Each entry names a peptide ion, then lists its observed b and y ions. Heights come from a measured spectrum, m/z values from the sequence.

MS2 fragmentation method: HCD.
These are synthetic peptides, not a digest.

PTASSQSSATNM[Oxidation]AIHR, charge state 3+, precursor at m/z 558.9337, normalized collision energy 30
(1103.526, 206) (y10); (1016.494, 203) (y9); (929.462, 224) (y8); (918.416, 106) (b10);
(858.425, 503) (y7); (789.370, 776) (y15(2+)); (757.377, 439) (y6); (746.332, 220) (b8);
(738.847, 999) (y14(2+)); (703.328, 540) (y13(2+)); (659.812, 226) (y12(2+)); (659.299, 105) (b7);
(643.334, 306) (y5); (572.267, 239) (b6); (552.267, 269) (y10(2+)); (508.751, 206) (y9(2+));
(496.299, 401) (y4); (465.235, 178) (y8(2+)); (429.716, 211) (y7(2+)); (425.262, 307) (y3);
(379.192, 138) (y6(2+)); (357.177, 180) (b4); (312.178, 426) (y2); (270.145, 148) (b3);
(199.108, 493) (b2); (175.119, 479) (y1)

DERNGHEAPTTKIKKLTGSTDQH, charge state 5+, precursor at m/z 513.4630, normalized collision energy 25
(760.724, 146) (b21(3+)); (668.816, 105) (b12(2+)); (644.263, 238) (y6); (619.002, 430) (y17(3+));
(614.338, 249) (y11(2+)); (575.988, 171) (y16(3+)); (557.796, 223) (y10(2+)); (552.309, 262) (y15(3+));
(486.275, 87) (y13(3+)); (483.908, 112) (b13(3+)); (455.194, 281) (b8(2+)); (419.676, 223) (b7(2+));
(409.895, 212) (y11(3+)); (355.154, 440) (b6(2+)); (294.125, 76) (y5(2+)); (284.135, 427) (y2);
(156.077, 999) (y1)

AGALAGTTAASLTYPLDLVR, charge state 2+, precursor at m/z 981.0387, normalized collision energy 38
(1648.891, 156) (y16); (1577.853, 235) (y15); (1419.784, 290) (y13); (1318.737, 344) (y12);
(1247.699, 354) (y11); (1176.662, 367) (y10); (1089.630, 168) (y9); (976.546, 347) (y8);
(875.499, 197) (y7); (712.435, 429) (y6); (387.271, 999) (y3); (313.187, 272) (b4);
(200.103, 702) (b3); (175.119, 505) (y1); (129.066, 185) (b2)

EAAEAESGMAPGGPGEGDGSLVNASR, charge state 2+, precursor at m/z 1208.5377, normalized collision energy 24
(1969.844, 14) (b22); (1944.872, 17) (y21); (1815.829, 41) (y20); (1728.797, 49) (y19);
(1671.776, 22) (y18); (1613.638, 8) (b18); (1540.735, 187) (y17); (1469.698, 999) (y16);
(1441.590, 21) (b16); (1372.645, 31) (y15); (1315.624, 58) (y14); (1258.602, 102) (y13);
(1158.473, 41) (b13); (1108.498, 25) (y24(2+)); (1104.528, 16) (y11); (1101.452, 8) (b12);
(1072.979, 23) (y23(2+)); (1008.458, 36) (y22(2+)); (975.485, 64) (y10); (972.939, 23) (y21(2+));
(947.378, 409) (b10); (918.464, 6) (y9); (908.418, 21) (y20(2+)); (876.340, 169) (b9);
(864.902, 7) (y19(2+)); (803.437, 58) (y8); (770.871, 23) (y17(2+)); (745.300, 45) (b8);
(735.353, 59) (y16(2+)); (688.278, 29) (b7); (659.383, 20) (y6); (601.246, 51) (b6);
(546.299, 39) (y5); (472.204, 32) (b5); (447.231, 114) (y4); (401.167, 22) (b4);
(333.188, 36) (y3); (272.124, 15) (b3); (262.151, 45) (y2); (201.087, 8) (b2);
(175.119, 21) (y1)

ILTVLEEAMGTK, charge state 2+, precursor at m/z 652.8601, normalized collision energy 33
(1191.629, 126) (y11); (1078.545, 999) (y10); (977.497, 330) (y9); (878.429, 987) (y8);
(765.345, 580) (y7); (636.302, 268) (y6); (596.318, 21) (y11(2+)); (540.376, 10) (b5);
(539.776, 7) (y10(2+)); (507.260, 237) (y5); (489.252, 23) (y9(2+)); (439.718, 45) (y8(2+));
(436.222, 240) (y4); (427.292, 83) (b4); (383.176, 7) (y7(2+)); (328.223, 325) (b3);
(305.182, 265) (y3); (248.160, 60) (y2); (227.175, 838) (b2); (147.113, 97) (y1)

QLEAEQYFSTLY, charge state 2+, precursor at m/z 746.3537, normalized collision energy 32
(1009.463, 168) (b8); (862.394, 999) (b7); (699.331, 709) (b6); (571.272, 235) (b5);
(442.230, 100) (b4); (396.213, 40) (y3); (371.193, 122) (b3); (295.165, 431) (y2);
(242.150, 132) (b2); (182.081, 418) (y1)

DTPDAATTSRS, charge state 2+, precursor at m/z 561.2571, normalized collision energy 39
(1016.464, 92) (b10); (905.432, 390) (y9); (808.380, 863) (y8); (693.353, 999) (y7);
(622.315, 663) (y6); (551.278, 610) (y5); (453.220, 173) (y9(2+)); (450.231, 236) (y4);
(314.135, 125) (b3); (217.082, 284) (b2); (106.050, 635) (y1)

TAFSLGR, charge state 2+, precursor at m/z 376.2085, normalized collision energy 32
(650.362, 163) (y6); (579.325, 999) (y5); (432.257, 591) (y4); (345.224, 153) (y3);
(320.160, 8) (b3); (290.166, 13) (y5(2+)); (232.140, 73) (y2); (175.119, 129) (y1);
(173.092, 283) (b2)

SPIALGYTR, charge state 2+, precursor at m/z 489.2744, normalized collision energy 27
(890.509, 9) (y8); (803.430, 9) (b8); (793.457, 374) (y7); (702.382, 4) (b7);
(680.373, 999) (y6); (609.336, 605) (y5); (539.319, 14) (b6); (496.251, 650) (y4);
(482.297, 103) (b5); (445.758, 343) (y8(2+)); (439.230, 61) (y3); (397.232, 28) (y7(2+));
(369.213, 331) (b4); (305.171, 13) (y5(2+)); (298.176, 241) (b3); (276.167, 23) (y2);
(185.092, 295) (b2); (175.119, 25) (y1)